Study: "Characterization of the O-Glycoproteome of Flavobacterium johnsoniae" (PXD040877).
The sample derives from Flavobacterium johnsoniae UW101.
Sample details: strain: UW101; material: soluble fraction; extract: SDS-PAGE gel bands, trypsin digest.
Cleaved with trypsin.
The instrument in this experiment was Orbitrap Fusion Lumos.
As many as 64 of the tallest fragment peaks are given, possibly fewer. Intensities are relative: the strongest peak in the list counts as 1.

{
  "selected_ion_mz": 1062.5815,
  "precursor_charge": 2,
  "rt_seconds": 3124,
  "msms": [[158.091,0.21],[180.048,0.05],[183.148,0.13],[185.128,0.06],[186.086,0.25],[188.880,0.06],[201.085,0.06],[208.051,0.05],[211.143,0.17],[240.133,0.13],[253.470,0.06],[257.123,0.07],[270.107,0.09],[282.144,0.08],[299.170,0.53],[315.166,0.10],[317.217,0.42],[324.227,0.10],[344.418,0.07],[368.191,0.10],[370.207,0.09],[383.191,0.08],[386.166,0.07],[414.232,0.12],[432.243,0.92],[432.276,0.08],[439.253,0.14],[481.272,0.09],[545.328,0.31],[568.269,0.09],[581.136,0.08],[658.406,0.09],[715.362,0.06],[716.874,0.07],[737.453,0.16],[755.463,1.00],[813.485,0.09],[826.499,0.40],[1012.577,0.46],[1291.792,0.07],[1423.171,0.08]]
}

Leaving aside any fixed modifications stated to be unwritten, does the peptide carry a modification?
Yes - deamidation on N17.

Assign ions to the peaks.
  317.22 y3
  432.24 y4
  545.33 y5
  658.41 y6
  755.46 y7
  826.50 y8
  1012.58 y9
  186.09 b2
  299.17 b3
  370.21 b4
  414.23 y4-H2O
  282.14 b3-NH3
  568.27 b6-H2O
  158.09 a2
  183.15 internal-PI-CO
  185.13 internal-AI
  201.09 internal-AE
  211.14 internal-PI
  315.17 internal-LSN
  324.23 internal-PII
  439.25 internal-PIIN(deam)

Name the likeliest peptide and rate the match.
NAIAESLSNLVWAPIIN(deam)GLK
Confidence in the match: almost certain
Alternatives: none close

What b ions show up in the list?
b2, b3 and b4.

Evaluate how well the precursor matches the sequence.
Using the theoretical m/z of 1062.5886, one obtains an error of -6.7 ppm.